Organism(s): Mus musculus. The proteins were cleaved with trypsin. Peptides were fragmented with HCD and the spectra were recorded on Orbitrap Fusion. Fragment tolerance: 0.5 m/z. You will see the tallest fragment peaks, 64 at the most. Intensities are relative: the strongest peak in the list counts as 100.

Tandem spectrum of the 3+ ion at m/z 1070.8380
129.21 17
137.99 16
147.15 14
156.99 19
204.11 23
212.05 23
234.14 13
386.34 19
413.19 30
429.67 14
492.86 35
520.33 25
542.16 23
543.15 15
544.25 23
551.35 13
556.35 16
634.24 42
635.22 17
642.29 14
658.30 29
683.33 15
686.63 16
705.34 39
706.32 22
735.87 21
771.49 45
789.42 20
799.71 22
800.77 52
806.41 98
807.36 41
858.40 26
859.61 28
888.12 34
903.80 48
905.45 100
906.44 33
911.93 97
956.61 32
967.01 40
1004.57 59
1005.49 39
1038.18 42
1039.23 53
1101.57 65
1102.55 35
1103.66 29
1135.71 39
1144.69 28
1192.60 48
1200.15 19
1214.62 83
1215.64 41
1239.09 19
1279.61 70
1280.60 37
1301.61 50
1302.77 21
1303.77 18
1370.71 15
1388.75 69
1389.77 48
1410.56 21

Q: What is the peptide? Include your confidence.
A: RGSDELLSGSVLSSPNSNMSGMVVTANGNDSK
Reliability: very strong

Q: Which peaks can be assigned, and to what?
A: y1 = 147.15 | y2 = 234.14 | y5 = 520.33 | y6 = 634.24 | y7 = 705.34 | y8 = 806.41 | y9 = 905.45 | y10 = 1004.57 | y11 = 1135.71 | y12 = 1192.60 | y13 = 1279.61 | y14 = 1410.56 | y18++ = 911.93 | b6 = 658.30 | b7 = 771.49 | b7++ = 386.34 | b8 = 858.40 | b8++ = 429.67 | b11 = 1101.57 | b11++ = 551.35 | b12 = 1214.62 | b13 = 1301.61 | b14 = 1388.75 | b16++ = 800.77 | y8-NH3 = 789.42 | b14-H2O = 1370.71 | b23-H2O++ = 1144.69 | a1 or y1-H2O = 129.21 | y6 iso1 = 635.22 | y7 iso1 = 706.32 | y8 iso1 = 807.36 | y9 iso1 = 906.44 | y10 iso1 = 1005.49 | b11 iso1 = 1102.55 | b12 iso1 = 1215.64 | y13 iso1 = 1280.60 | b13 iso1 = 1302.77 | b14 iso1 = 1389.77